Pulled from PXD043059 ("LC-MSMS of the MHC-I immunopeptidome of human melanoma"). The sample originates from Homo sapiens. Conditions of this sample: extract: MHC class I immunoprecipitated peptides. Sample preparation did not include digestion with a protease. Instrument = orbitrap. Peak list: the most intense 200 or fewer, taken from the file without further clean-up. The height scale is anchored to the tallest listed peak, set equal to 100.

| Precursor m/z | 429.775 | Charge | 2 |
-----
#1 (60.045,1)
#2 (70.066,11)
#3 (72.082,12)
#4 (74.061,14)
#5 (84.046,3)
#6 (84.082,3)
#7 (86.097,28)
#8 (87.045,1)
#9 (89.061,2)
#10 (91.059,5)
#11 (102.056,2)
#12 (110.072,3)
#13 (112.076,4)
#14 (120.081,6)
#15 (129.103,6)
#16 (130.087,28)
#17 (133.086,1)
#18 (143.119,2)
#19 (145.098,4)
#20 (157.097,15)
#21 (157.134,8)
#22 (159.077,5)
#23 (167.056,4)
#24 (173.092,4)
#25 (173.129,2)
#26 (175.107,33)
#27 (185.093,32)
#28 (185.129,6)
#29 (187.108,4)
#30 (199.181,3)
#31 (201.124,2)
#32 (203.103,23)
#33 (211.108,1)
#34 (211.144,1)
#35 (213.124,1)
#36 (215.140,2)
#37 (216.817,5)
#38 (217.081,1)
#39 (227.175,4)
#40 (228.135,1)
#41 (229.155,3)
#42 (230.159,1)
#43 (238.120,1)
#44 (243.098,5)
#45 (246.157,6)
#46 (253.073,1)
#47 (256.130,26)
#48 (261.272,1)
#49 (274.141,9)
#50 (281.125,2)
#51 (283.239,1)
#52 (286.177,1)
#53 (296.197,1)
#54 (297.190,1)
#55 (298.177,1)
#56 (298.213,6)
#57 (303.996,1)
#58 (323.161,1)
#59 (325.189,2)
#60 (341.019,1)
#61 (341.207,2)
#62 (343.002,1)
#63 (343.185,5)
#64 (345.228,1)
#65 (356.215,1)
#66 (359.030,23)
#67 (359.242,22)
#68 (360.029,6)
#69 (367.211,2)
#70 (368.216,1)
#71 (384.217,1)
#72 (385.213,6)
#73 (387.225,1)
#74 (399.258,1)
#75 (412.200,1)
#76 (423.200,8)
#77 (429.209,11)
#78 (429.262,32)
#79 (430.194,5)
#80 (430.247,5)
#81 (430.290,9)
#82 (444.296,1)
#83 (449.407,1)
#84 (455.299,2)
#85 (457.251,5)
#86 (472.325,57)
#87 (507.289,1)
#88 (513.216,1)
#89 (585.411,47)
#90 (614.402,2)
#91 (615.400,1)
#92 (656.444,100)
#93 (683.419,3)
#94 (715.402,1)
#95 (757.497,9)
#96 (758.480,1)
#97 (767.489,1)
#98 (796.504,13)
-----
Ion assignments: 74.061 = a1; 86.097 = imm(L/I); 145.098 = internal TA-CO; 157.134 = internal AI-CO; 173.092 = internal TA; 175.107 = a2; 185.093 = b2-H2O; 185.129 = internal AI; 199.181 = internal IL-CO; 203.103 = b2; 227.175 = internal IL; 246.157 = y2; 256.130 = b3-H2O; 274.141 = b3; 286.177 = internal TAI; 298.213 = internal AIL; 359.242 = y3; 387.225 = b4; 455.299 = y4-NH3; 472.325 = y4; 585.411 = y5; 656.444 = y6; 757.497 = y7
Match: TTAILIAR
P(correct): 0.99
Molecular formula: C38H71N11O11; Calculated mass: 857.5335 Da; Bond coverage: 6 of 7; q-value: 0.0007; Source protein: Glia-derived nexin (SERPINE2, P07093); Position in protein: 358-365; Taxon: Homo sapiens